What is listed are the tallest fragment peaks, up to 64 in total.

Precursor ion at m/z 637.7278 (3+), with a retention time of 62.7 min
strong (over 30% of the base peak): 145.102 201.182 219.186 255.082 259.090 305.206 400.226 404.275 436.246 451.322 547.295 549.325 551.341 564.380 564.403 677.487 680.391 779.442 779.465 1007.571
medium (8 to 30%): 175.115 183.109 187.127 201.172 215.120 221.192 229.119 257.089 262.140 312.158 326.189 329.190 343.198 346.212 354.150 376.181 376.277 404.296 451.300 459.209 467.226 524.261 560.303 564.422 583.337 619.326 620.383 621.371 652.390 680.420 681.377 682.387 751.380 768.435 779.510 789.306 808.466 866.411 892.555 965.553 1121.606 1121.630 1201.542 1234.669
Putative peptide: (+304.21)-VFEVLDNLLLK(+304.21)
Posterior probability: 99%
Mods: an iTRAQ 8-plex tag on the N-terminus and an iTRAQ 8-plex tag on K11 | Elemental formula: C76[13C]14H151N19[15N]2O23 | Monoisotopic mass: 1910.1702 Da | Bonds covered: 10 of 10 | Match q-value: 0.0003 | Precursor neutral mass: 1910.162 Da
Labelled peaks: 451.322 [y1 +K(+304.21)], 564.403 [y2 +L], 677.487 [y3 +L], 404.275 [b1 +(+304.21)-V], 551.341 [b2 +F], 680.391 [b3 +E], 779.465 [b4 +V], 892.555 [b5 +L], 1007.571 [b6 +D], 1121.606 [b7 +N], 652.390 [a3]

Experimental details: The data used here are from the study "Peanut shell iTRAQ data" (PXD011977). This sample is of Arachis hypogaea origin. Conditions of this sample: run type: fraction series; material: shell; extract: high-pH reversed-phase peptide fraction; itraq channels: mixed treatment conditions. The protease used was trypsin. Analysis was carried out on TripleTOF 5600.